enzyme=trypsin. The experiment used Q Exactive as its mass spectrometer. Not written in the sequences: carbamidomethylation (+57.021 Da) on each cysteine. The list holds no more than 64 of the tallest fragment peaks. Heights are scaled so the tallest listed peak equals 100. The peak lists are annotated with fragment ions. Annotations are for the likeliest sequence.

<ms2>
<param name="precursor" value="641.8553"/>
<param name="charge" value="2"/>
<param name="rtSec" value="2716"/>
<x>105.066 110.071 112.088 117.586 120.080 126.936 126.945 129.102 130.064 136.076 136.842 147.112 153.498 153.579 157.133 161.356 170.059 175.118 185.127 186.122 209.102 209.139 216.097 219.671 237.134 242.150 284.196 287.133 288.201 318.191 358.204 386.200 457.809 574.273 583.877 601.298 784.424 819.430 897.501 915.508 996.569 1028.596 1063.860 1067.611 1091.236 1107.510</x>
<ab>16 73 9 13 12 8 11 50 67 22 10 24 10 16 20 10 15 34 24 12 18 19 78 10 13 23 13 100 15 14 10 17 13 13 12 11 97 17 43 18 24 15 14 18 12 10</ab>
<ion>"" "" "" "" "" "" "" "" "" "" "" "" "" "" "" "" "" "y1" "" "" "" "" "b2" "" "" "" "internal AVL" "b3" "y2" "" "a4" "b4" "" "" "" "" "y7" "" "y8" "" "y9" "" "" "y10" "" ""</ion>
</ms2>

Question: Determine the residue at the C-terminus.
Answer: R, arginine.

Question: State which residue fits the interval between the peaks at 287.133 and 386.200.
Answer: Spacing 99.067 -> valine (V), residue mass 99.068.

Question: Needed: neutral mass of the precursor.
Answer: 1281.696 Da. Working: subtract the proton mass 1.00728 from the m/z, then multiply by 2.

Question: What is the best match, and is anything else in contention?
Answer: SQAVLPVNGELR
Conf.: 99%

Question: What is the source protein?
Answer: Putative long-chain fatty acid outer membrane transporter (NITMOv2_1031, A0A0K2GA58), residues 248 to 259.

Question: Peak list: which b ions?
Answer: b2, b3 and b4.

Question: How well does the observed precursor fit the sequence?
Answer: The calculated value is m/z 641.8593, and the resulting error is -6.3 ppm.